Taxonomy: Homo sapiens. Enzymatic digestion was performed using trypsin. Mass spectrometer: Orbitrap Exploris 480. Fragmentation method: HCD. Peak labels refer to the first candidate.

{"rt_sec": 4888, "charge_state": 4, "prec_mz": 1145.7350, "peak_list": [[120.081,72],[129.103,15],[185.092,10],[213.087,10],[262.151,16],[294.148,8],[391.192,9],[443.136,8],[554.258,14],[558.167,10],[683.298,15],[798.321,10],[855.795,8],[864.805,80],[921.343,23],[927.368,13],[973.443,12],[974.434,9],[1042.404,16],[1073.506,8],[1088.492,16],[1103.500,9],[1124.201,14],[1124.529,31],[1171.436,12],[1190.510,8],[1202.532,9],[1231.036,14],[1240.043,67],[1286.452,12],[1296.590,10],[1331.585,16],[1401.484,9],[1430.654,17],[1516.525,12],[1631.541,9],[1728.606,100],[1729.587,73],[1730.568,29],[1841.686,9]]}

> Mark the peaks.
262.151 -> y2, 391.192 -> y3, 554.258 -> y4, 683.298 -> y5, 798.321 -> y6, 927.368 -> y7, 1042.404 -> y8, 1171.436 -> y9, 1286.452 -> y10, 1401.484 -> y11, 1516.525 -> y12, 1631.541 -> y13, 1728.606 -> y14, 864.805 -> y14++, 1841.686 -> y15, 921.343 -> y15++, 1073.506 -> b10, 1202.532 -> b11, 1331.585 -> b12, 1430.654 -> b13, 973.443 -> b17++, 1088.492 -> b19++, 1240.043 -> b22++, 1296.590 -> b23++, 855.795 -> y14-H2O++, 1231.036 -> b22-H2O++, 185.092 -> internal PS, 213.087 -> internal PD, 558.167 -> internal PDDDD, 120.081 -> F immonium

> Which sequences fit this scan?
VPSISTETEEEEVKEEETETSDLFLPDDDDEDEDEYESR [firm]

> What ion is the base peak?
The signal at m/z 1728.606 corresponds to y14, namely the last 14 residues (PDDDDEDEDEYESR), charge 1+.

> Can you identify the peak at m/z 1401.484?
The peak at m/z 1401.484 is y11: the last 11 residues (DDEDEDEYESR), charge 1+.